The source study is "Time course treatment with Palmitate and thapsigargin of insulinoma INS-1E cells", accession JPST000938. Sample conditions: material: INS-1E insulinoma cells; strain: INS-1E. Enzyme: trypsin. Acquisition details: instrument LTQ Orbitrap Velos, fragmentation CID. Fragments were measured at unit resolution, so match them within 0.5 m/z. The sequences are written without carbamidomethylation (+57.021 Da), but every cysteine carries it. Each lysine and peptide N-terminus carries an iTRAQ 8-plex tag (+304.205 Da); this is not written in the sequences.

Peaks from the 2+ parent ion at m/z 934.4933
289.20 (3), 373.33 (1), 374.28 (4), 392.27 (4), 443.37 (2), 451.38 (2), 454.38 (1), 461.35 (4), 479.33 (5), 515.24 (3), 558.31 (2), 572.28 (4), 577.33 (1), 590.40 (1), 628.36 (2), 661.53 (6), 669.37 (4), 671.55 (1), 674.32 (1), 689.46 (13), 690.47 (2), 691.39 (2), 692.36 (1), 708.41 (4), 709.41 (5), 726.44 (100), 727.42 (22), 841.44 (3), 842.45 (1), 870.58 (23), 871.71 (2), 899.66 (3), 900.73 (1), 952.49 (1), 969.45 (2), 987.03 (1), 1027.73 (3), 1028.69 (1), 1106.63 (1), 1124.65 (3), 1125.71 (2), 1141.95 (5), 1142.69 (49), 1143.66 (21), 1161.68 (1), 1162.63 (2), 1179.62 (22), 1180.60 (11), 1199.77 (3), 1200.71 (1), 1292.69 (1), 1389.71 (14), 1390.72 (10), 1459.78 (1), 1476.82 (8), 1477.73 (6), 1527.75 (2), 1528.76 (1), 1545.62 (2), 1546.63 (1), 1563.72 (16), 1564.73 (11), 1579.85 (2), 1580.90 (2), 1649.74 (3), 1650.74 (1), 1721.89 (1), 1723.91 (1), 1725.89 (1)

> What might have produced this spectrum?
SSPLPLQDGPGPEGGR
Certainty: 99%

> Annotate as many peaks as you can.
289.20 = y3 | 392.27 = b1 | 461.35 = b2-18 | 479.33 = b2 | 515.24 = y5 | 572.28 = y6 | 661.53 = a4 | 669.37 = y7 | 689.46 = b4 | 690.47 = b4+i | 708.41 = y8-18 | 709.41 = y8-17 | 726.44 = y8 | 727.42 = y8+i | 841.44 = y9 | 842.45 = y9+i | 899.66 = b6 | 900.73 = b6+i | 969.45 = y10 | 1027.73 = b7 | 1028.69 = b7+i | 1124.65 = b8-18 | 1142.69 = b8 | 1143.66 = b8+i | 1179.62 = y12 | 1180.60 = y12+i | 1199.77 = b9 | 1200.71 = b9+i | 1389.71 = y14 | 1390.72 = y14+i | 1476.82 = y15 | 1477.73 = y15+i | 1579.85 = b13 | 1580.90 = b13+i

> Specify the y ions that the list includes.
y3, y5, y6, y7, y8, y9, y10, y12, y14 and y15.

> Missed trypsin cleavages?
The peptide contains none.